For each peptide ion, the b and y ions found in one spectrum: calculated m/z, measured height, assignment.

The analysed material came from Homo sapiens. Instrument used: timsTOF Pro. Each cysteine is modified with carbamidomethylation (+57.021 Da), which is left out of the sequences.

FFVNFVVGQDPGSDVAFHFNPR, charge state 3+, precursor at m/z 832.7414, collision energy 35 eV
267.145,66.5% "y4^2+";
295.144,67.8% "b2";
386.215,84.6% "y3";
394.213,44.3% "b3";
409.209,78.5% "y6^2+";
655.324,53.0% "b5";
670.342,51.7% "y5";
672.328,100.0% "y12^2+";
729.842,53.7% "y13^2+";
822.382,65.8% "y15^2+";
853.461,32.9% "b7";
871.916,61.1% "y16^2+";
888.448,47.7% "y7";
921.450,53.7% "y17^2+";
987.516,51.7% "y8";
994.984,75.1% "y18^2+";
1052.006,53.0% "y19^2+";
1101.540,50.3% "y20^2+";
1343.649,47.7% "y12";
1458.676,6.0% "y13"

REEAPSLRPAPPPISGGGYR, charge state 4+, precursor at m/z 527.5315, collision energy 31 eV
415.194,17.6% "b3";
452.225,16.7% "y4";
470.254,32.7% "b8^2+";
486.231,14.9% "b4";
509.247,11.2% "y5";
554.299,100.0% "b10^2+";
596.279,76.2% "y6";
602.825,22.7% "b11^2+";
651.352,15.9% "b12^2+";
670.315,11.0% "b6";
699.878,20.4% "b13^2+";
709.363,17.2% "y7";
783.400,7.4% "b7";
799.936,17.9% "b15^2+";
806.416,15.6% "y8";
903.468,11.5% "y9"

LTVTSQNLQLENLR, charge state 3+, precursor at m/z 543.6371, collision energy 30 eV
288.203,100.0% "y2";
415.255,86.1% "b4";
531.289,28.5% "y4";
644.373,75.5% "y5";
744.389,6.6% "b7";
772.431,53.0% "y6";
985.531,60.3% "b9";
999.558,49.0% "y8";
1214.649,36.4% "y10"

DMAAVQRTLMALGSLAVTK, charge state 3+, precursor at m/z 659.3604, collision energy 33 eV
318.112,42.1% "b3";
389.149,32.3% "b4";
437.216,100.0% "b8^2+";
531.350,88.0% "y5";
618.382,44.4% "y6";
675.404,56.4% "y7";
744.932,54.9% "y14^2+";
772.377,52.6% "b7";
788.488,47.4% "y8";
829.985,84.2% "y16^2+";
859.525,87.2% "y9";
865.503,45.1% "y17^2+";
986.509,67.7% "b9"

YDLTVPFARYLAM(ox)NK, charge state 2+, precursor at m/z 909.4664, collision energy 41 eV
392.182,56.4% "b3";
479.228,100.0% "y4";
592.298,84.0% "b5";
592.312,91.7% "y5";
836.419,39.7% "b7";
911.477,39.7% "y7";
1226.620,51.3% "b10";
1226.635,5.8% "y10"

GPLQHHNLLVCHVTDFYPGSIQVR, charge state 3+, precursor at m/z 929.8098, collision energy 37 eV
274.187,40.7% "y2";
449.238,100.0% "b8^2+";
659.383,41.2% "y6";
670.342,52.9% "b6";
703.859,42.7% "b12^2+";
753.393,35.8% "b13^2+";
756.436,52.9% "y7";
759.889,54.9% "y13^2+";
803.917,19.6% "b14^2+";
861.431,53.9% "b15^2+";
897.469,45.6% "b8";
919.500,30.4% "y8";
934.965,4.9% "b16^2+";
1010.553,43.6% "b9";
1016.497,36.8% "b17^2+";
1066.568,29.9% "y9";
1128.073,41.2% "y19^2+";
1181.595,30.9% "y10";
1193.592,27.0% "b21^2+";
1196.603,22.1% "y20^2+";
1260.632,39.7% "y21^2+";
1269.652,43.6% "b11";
1282.643,28.4% "y11"

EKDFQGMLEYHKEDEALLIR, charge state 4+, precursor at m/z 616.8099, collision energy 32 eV
258.145,37.3% "b2";
288.203,59.2% "y2";
353.164,44.3% "b6^2+";
373.172,34.6% "b3";
401.287,100.0% "y3";
475.226,13.2% "b8^2+";
514.371,36.8% "y4";
520.240,39.9% "b4";
543.811,11.4% "y9^2+";
585.408,46.9% "y5";
612.341,58.3% "y10^2+";
689.808,45.6% "b11^2+";
693.872,42.1% "y11^2+";
705.320,39.0% "b6";
714.451,50.9% "y6";
758.394,24.6% "y12^2+";
814.936,28.5% "y13^2+";
829.478,24.1% "y7";
836.361,51.3% "b7";
880.456,30.3% "y14^2+";
908.967,26.3% "y15^2+";
940.412,21.9% "b15^2+";
949.445,36.0% "b8";
958.520,8.8% "y8";
972.996,33.3% "y16^2+";
1086.615,25.9% "y9";
1223.674,21.9% "y10"

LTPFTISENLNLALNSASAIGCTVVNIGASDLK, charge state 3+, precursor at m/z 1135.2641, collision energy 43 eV
459.260,42.1% "b4";
590.314,100.0% "y6";
673.392,67.8% "b6";
703.398,90.9% "y7";
723.885,90.1% "y14^2+";
817.441,69.4% "y8";
916.510,59.5% "y9";
1015.578,43.8% "y10";
1116.594,86.8% "b10";
1116.626,54.6% "y11";
1144.599,7.4% "y23^2+";
1230.636,52.9% "b11";
1276.657,49.6% "y12";
1322.684,62.0% "y26^2+";
1333.678,54.6% "y13"

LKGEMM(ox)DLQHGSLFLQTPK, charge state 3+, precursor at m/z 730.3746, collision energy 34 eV
242.186,78.8% "b2";
345.213,51.2% "y3";
559.291,29.9% "b5";
564.314,98.4% "y10^2+";
733.424,55.1% "y6";
742.399,70.1% "y13^2+";
802.384,49.6% "b14^2+";
821.353,26.0% "b7";
846.508,46.5% "y7";
922.955,92.9% "b16^2+";
933.540,29.1% "y8";
934.437,9.4% "b8";
974.469,100.0% "y17^2+";
990.562,63.0% "y9";
1038.516,54.3% "y18^2+";
1062.496,53.6% "b9";
1127.621,59.9% "y10";
1255.679,52.7% "y11"

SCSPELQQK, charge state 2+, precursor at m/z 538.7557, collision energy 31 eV
248.070,5.5% "b2";
275.171,8.3% "y2";
335.102,7.6% "b3";
403.230,4.8% "y3";
516.314,29.4% "y4";
561.197,4.3% "b5";
645.357,11.7% "y5";
674.281,5.3% "b6";
742.409,100.0% "y6";
802.340,8.3% "b7";
829.441,73.2% "y7";
930.399,7.8% "b8";
989.472,5.2% "y8"

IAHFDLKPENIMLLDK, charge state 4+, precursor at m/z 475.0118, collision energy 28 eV
322.187,49.1% "b3";
375.224,100.0% "y3";
488.308,61.7% "y4";
584.283,49.1% "b5";
619.348,81.4% "y5";
697.367,31.1% "b6";
1051.557,25.1% "b9";
1072.571,16.8% "y9"

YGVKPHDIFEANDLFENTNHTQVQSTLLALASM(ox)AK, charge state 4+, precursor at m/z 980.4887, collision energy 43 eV
221.092,32.7% "b2";
455.743,89.1% "b8^2+";
467.276,74.8% "y9^2+";
523.254,59.4% "y5";
593.798,51.0% "b10^2+";
629.317,57.9% "b11^2+";
636.339,66.8% "y6";
686.338,40.6% "b12^2+";
707.376,14.9% "y7";
738.908,35.2% "y14^2+";
743.852,100.0% "b13^2+";
797.394,39.6% "b7";
800.394,54.0% "b14^2+";
820.460,24.3% "y8";
873.928,48.5% "b15^2+";
965.507,56.0% "y18^2+";
1034.591,29.7% "y10";
1057.547,11.9% "b9";
1121.623,49.0% "y11";
1160.584,50.0% "y21^2+";
1186.589,41.6% "b10";
1217.126,32.2% "y22^2+";
1249.682,24.3% "y12";
1274.639,19.8% "y23^2+";
1286.099,31.2% "b22^2+";
1335.633,24.8% "b23^2+"

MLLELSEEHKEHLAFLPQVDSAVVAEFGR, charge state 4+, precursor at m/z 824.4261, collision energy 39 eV
358.216,12.9% "b3";
379.209,35.0% "y3";
389.216,23.6% "y7^2+";
487.258,50.9% "b4";
508.251,38.8% "y4";
579.289,57.8% "y5";
600.343,21.7% "b5";
639.328,25.5% "y12^2+";
670.332,37.6% "b11^2+";
678.357,100.0% "y6";
687.375,54.7% "b6";
687.854,66.6% "y13^2+";
777.425,56.2% "y7";
816.417,31.2% "b7";
830.922,39.9% "b14^2+";
848.462,64.6% "y8";
904.456,28.9% "b15^2+";
935.495,43.7% "y9";
960.998,42.2% "b16^2+";
1009.524,38.0% "b17^2+";
1050.521,20.9% "y10";
1073.554,22.1% "b18^2+";
1082.519,27.8% "b9";
1149.590,93.9% "y11";
1180.601,26.6% "b20^2+";
1210.614,13.3% "b10";
1224.117,25.1% "b21^2+";
1259.636,28.1% "b22^2+";
1309.170,38.4% "b23^2+";
1339.656,20.9% "b11";
1374.701,9.1% "y13"

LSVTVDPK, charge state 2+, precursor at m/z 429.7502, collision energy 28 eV
244.166,100.0% "y2";
359.193,29.9% "y3";
559.309,24.9% "y5";
658.377,38.3% "y6";
745.409,6.0% "y7"